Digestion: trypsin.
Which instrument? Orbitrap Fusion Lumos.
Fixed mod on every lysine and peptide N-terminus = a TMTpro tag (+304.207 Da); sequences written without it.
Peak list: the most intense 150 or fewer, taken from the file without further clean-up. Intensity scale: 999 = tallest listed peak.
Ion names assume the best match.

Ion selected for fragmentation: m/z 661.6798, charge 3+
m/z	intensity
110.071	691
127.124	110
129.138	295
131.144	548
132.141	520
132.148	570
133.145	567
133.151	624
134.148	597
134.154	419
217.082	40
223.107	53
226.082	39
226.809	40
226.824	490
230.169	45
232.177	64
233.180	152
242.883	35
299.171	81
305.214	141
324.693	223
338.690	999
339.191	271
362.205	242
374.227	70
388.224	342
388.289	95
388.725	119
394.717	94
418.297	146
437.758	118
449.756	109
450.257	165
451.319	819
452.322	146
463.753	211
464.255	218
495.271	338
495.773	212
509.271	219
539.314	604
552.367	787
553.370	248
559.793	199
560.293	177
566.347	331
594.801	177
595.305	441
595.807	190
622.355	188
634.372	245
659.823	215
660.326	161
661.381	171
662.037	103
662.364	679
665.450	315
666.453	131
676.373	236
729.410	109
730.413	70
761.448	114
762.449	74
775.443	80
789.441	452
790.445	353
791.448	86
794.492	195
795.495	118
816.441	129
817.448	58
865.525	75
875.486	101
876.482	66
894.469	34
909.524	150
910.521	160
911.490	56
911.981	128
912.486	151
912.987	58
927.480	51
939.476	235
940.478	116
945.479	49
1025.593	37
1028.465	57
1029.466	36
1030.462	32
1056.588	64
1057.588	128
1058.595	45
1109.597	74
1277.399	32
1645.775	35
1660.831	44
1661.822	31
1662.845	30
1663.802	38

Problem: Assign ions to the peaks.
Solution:
451.319: y1+
566.347: y2+
729.410: y3+
816.441: y4+
945.479: y5+
509.271: b2+
622.355: b3+
939.476: b6+
927.480: y5-H2O+
305.214: tag ion
127.124: reporter
129.138: reporter
131.144: reporter
132.141: reporter
132.148: reporter
133.145: reporter
133.151: reporter
134.148: reporter
134.154: reporter
452.322: y1+ isotope
730.413: y3+ isotope
817.448: y4+ isotope
940.478: b6+ isotope

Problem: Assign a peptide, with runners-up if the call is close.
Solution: GM[Oxidation]LTTDVESYDK - 99%
Looks chimeric with: LENQHFDEITK, 3+, precursor 661.37. Ions: y2+ 552.367, b3+ 661.381, y3+ 665.450, b4+ 789.441, y4+ 794.492, y5+ 909.524, y6+ 1056.588